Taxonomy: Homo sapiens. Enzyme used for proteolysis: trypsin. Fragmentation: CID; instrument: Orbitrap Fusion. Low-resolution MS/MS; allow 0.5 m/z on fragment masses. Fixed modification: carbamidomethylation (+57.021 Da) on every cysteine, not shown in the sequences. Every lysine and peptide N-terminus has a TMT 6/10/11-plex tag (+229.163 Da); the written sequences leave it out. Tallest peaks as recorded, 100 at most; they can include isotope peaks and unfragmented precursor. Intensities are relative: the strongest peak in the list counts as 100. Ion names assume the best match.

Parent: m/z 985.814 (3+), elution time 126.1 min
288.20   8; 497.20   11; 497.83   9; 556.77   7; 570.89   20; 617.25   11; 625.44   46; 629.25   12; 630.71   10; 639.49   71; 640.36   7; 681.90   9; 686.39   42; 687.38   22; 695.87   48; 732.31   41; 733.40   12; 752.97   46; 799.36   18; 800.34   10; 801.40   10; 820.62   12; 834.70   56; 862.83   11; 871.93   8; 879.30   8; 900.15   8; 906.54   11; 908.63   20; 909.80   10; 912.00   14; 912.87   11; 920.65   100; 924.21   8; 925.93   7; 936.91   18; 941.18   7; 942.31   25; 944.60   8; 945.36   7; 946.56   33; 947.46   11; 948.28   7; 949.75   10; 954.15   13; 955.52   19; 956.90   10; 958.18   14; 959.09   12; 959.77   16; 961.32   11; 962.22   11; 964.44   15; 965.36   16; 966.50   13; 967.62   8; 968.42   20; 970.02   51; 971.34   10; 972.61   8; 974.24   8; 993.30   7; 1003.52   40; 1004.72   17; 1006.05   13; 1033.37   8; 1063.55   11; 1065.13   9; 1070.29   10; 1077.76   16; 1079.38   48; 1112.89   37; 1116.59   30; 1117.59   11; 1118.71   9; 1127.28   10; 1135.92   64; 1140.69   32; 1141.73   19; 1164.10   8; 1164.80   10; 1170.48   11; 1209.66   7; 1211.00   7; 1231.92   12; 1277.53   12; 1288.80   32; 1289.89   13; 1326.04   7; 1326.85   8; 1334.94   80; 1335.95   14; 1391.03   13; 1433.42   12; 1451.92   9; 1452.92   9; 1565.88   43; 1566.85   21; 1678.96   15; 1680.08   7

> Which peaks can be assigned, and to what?
b13^2 920.65
b21^2 1334.94
b8^2 639.49
b17^2 1135.92
b11^2 834.70
b16^2 1079.38
b9^2 695.87
b10^2 752.97
y14 1565.88
y6 686.39
b4 732.31
y9 1003.52
y19^2 1112.89
y8 946.56
b7 1140.69
y12 1288.80
y10 1116.59
y6 iso1 687.38
y14 iso1 1566.85
y16^2 908.63
b7^2 570.89
b7 iso1 1141.73
y7 799.36
y15 1678.96
y12 iso1 1289.89
b8 or b20^2 1277.53
b4 iso1 733.40
y5 629.25
b12^2 862.83
y20^2 1170.48
b3 617.25
b6^2 497.20
y8 iso1 947.46
y10 iso1 1117.59
b16-H2O^2 1070.29
y7 iso1 800.34
y13 iso1 1452.92
y13 1451.92
y2 288.20
b5 879.30
b18^2 1164.10
b6 993.30
b11^3 556.77
y15 iso1 1680.08

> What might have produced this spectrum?
YSHDFNFHINYGDLGFLGPEDLR
How sure: 0.99
Next best: none found

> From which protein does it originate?
Hypoxia up-regulated protein 1 (HYOU1, Q9Y4L1), residues 487 to 509.

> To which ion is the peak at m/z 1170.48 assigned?
That's y20^2 at m/z 1170.48, in other words the last 20 residues (DFNFHINYGDLGFLGPEDLR), charge 2+.

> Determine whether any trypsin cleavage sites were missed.
There are none.

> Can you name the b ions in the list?
b3, b4, b5, b6, b7, b8, b9, b10, b11, b12, b13, b16, b17, b18 and b21.